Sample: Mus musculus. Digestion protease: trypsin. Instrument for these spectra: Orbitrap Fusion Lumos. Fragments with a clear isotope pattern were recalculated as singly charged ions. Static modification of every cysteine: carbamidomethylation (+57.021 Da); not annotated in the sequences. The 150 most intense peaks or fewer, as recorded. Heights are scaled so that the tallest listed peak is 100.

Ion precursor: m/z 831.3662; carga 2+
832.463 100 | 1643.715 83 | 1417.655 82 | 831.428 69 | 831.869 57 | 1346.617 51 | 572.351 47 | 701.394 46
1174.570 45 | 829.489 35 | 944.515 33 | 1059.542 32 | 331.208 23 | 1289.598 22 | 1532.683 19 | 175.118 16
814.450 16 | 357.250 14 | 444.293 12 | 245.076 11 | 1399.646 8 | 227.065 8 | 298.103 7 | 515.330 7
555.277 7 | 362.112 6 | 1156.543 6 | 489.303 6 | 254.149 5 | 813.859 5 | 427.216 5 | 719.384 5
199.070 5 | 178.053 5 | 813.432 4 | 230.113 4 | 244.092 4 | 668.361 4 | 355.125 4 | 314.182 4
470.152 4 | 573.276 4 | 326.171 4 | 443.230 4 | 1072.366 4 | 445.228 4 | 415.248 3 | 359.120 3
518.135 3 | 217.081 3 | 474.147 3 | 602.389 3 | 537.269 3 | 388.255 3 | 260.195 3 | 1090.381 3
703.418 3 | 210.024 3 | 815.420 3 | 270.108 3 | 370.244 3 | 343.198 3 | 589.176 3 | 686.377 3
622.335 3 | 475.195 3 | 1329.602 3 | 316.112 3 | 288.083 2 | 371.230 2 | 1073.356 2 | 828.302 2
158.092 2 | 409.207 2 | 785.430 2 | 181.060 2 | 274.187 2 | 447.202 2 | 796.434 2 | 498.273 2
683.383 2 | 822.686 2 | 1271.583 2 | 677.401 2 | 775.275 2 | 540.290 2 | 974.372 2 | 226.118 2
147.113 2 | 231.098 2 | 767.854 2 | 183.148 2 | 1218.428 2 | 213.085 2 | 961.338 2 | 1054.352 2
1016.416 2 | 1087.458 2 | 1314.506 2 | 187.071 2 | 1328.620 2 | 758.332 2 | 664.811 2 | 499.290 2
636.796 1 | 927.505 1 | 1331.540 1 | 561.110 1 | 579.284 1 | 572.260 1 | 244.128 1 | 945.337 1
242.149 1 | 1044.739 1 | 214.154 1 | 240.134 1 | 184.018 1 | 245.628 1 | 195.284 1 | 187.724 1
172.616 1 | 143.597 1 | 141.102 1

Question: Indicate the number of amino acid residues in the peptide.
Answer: It contains 16 residues.

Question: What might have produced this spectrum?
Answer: EDAGDDDDKEGAIGVR, 99%

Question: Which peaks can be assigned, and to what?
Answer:
175.118 y1
274.187 y2
331.208 y3
444.293 y4
515.330 y5
572.351 y6
701.394 y7
829.489 y8
415.248 y8^2+
944.515 y9
1059.542 y10
1174.570 y11
1289.598 y12
1346.617 y13
1417.655 y14
1532.683 y15
245.076 b2
316.112 b3
961.338 b9
1090.381 b10
1218.428 b12
158.092 y1-17
314.182 y3-17
683.383 y7-18
1271.583 y12-18
1329.602 y13-17
664.811 y13-18^2+
1399.646 y14-18
758.332 y15-17^2+
227.065 b2-18
298.103 b3-18
355.125 b4-18
470.152 b5-18
1072.366 b10-18
1073.356 b10-17
1314.506 b13-17
217.081 a2
187.071 internal-DA
242.149 internal-GAI
244.092 internal-DAG
244.128 internal-DK
288.083 internal-GDD
359.120 internal-DAGD

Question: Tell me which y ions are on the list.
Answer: y1, y2, y3, y4, y5, y6, y7, y8, y9, y10, y11, y12, y13, y14 and y15.